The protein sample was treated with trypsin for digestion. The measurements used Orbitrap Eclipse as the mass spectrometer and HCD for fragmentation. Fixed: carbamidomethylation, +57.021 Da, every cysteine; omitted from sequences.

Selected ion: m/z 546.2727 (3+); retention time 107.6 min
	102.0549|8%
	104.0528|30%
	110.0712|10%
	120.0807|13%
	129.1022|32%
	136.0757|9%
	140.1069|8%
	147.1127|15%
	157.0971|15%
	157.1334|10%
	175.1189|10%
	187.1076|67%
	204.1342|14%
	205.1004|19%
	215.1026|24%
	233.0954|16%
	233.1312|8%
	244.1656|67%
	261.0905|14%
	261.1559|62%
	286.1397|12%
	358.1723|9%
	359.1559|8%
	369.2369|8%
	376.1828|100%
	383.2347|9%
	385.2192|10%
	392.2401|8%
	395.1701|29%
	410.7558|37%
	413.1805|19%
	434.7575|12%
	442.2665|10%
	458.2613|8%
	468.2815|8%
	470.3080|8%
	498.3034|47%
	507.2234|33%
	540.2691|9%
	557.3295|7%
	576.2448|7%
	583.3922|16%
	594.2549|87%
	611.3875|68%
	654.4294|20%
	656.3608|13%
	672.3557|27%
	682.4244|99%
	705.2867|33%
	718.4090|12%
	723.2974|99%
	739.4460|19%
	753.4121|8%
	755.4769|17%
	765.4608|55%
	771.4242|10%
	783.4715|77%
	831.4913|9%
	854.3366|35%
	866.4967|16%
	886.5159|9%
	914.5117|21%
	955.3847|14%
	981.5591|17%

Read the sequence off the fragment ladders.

The precursor is at m/z 546.2727, its charge is 3+, and its neutral mass is 1635.796 Da.

For the y series, read from the C-terminus and start from water plus a proton (19.018):
y1 147.1127: +128.0949 = K
y2 204.1342: +57.0215 = G
y3 261.1559: +57.0217 = G
y4 376.1828: +115.0269 = perhaps D
y5 507.2234: +131.0406 = M
y6 594.2549: +87.0315 = S
y7 723.2974: +129.0425 = E
y8 854.3366: +131.0392 = M
y9 955.3847: +101.0481 = T
Final y -> MH+: 681.42 = an open gap

b ions in order from the N-terminus, measured from a proton (1.007):
b 385.2192: +384.2119 = an open gap
b 498.3034: +113.0842 = L/I
b 611.3875: +113.0841 = L/I
b 682.4244: +71.0369 = A
b 783.4715: +101.0471 = T
b 914.5117: +131.0402 = M

These steps get as far as {384.2119}LLATMESM{115.0269}GGK, leaving the gaps open. I and L are not distinguished.

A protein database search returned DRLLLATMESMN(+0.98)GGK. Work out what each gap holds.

384.2119 = DRL (calculated 384.212)
115.0269 = N(+0.98) (calculated 115.027)
The peptide's calculated mass is 1635.796 Da.

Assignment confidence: 99%
Assigned peaks:
ion	m/z
immonium E	102.05
immonium M	104.05
y1-H2O	129.10
y1	147.11
y2-NH3	187.11
y2	204.13
internal-TM-CO	205.10
internal-TM	233.10
internal-ME	261.09
y3	261.16
y4-H2O	358.17
y4-NH3	359.16
y4	376.18
b7-H2O(2+)	383.23
b3	385.22
b7(2+)	392.24
a4	470.31
b4	498.30
y5	507.22
p-H2O(3+)	540.27
y6-H2O	576.24
a5	583.39
y6	594.25
b5	611.39
a6	654.43
b6	682.42
y7-H2O	705.29
y7	723.30
a7	755.48
b7-H2O	765.46
b7	783.47
y8	854.34
a8	886.52
b8	914.51
y9	955.38